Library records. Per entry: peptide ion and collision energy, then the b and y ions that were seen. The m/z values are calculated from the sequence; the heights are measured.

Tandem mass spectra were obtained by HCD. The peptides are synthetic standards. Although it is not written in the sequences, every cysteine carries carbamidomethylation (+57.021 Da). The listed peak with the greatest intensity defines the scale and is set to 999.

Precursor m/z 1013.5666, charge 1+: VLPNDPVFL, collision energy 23
279.170 = 20 <y2>
475.292 = 249 <y4>
539.282 = 44 <b5>
590.318 = 37 <y5>
636.335 = 14 <b6>
735.404 = 117 <b7>
801.414 = 999 <y7>
882.472 = 150 <b8>
914.498 = 25 <y8>

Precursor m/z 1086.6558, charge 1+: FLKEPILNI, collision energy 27
246.145 = 32 <y2>
261.160 = 19 <b2>
359.229 = 109 <y3>
389.255 = 93 <b3>
472.313 = 10 <y4>
518.297 = 434 <b4>
569.366 = 999 <y5>
615.350 = 51 <b5>
698.408 = 132 <y6>
728.434 = 218 <b6>
826.503 = 197 <y7>
841.518 = 379 <b7>
939.587 = 27 <y8>
955.561 = 178 <b8>

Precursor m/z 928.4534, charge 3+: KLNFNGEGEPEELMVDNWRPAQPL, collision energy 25
132.102 = 36 <y1>
229.155 = 999 <y2>
357.213 = 71 <y3>
525.303 = 194 <y5>
672.807 = 133 <b12++>
681.404 = 200 <y6>
729.349 = 185 <b13++>
794.869 = 101 <b14++>
803.405 = 45 <b7>
844.403 = 77 <b15++>
867.484 = 85 <y7>
981.526 = 73 <y8>
989.469 = 215 <b9>
1051.978 = 54 <b18++>
1096.553 = 199 <y9>
1130.029 = 449 <b19++>
1195.622 = 96 <y10>
1214.073 = 58 <b21++>
1214.566 = 80 <y21++>
1278.103 = 507 <b22++>
1326.662 = 46 <y11>
1457.691 = 40 <b13>

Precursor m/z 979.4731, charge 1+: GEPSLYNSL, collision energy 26
187.071 = 7 <b2>
219.134 = 15 <y2>
284.124 = 28 <b3>
333.177 = 38 <y3>
371.156 = 35 <b4>
484.240 = 260 <b5>
496.240 = 129 <y4>
609.324 = 68 <y5>
647.304 = 414 <b6>
696.356 = 9 <y6>
761.346 = 149 <b7>
793.409 = 999 <y7>
848.378 = 133 <b8>
922.452 = 5 <y8>